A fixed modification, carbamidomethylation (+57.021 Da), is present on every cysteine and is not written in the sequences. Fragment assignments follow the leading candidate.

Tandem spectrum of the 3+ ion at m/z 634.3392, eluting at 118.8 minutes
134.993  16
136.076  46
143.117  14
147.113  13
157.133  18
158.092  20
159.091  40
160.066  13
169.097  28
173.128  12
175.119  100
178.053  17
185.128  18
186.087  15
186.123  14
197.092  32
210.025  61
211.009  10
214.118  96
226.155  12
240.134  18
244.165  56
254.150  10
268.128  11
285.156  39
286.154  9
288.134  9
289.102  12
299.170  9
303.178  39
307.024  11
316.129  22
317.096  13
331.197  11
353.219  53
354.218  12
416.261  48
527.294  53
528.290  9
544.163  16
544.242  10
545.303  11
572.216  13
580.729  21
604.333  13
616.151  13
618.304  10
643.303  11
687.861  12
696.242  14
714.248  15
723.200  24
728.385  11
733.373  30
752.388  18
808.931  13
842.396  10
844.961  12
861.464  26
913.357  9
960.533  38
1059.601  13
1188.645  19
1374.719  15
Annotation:
* 147.113 = y1
* 244.165 = y2
* 331.197 = y3
* 604.333 = y6
* 733.373 = y7
* 861.464 = y8
* 960.533 = y9
* 1059.601 = y10
* 1188.645 = y11
* 1374.719 = y12
* 687.861 = y12 2+
* 752.388 = y13 2+
* 808.931 = y14 2+
* 214.118 = b2
* 285.156 = b3
* 842.396 = b7
* 226.155 = y2-H2O
* 197.092 = b2-NH3
* 268.128 = b3-NH3
* 186.123 = a2
* 299.170 = NAL internal
* 544.242 = EWEV internal
* 159.091 = W immonium
Assignment: VNALEWEVVKEATTSPK
Confidence: 99%
Elemental formula: C85H137N21O28; Monoisotopic mass: 1899.9942 Da; Matched intensity: 38%; Protein's organism: Leishmania tarentolae; Observed mass: 1899.996 Da

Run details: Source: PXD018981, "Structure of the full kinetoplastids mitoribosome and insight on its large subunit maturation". Organisms in this study: Leishmania tarentolae and Trypanosoma cruzi cruzi. The peptides result from digestion with trypsin. Acquisition: HCD on Q Exactive.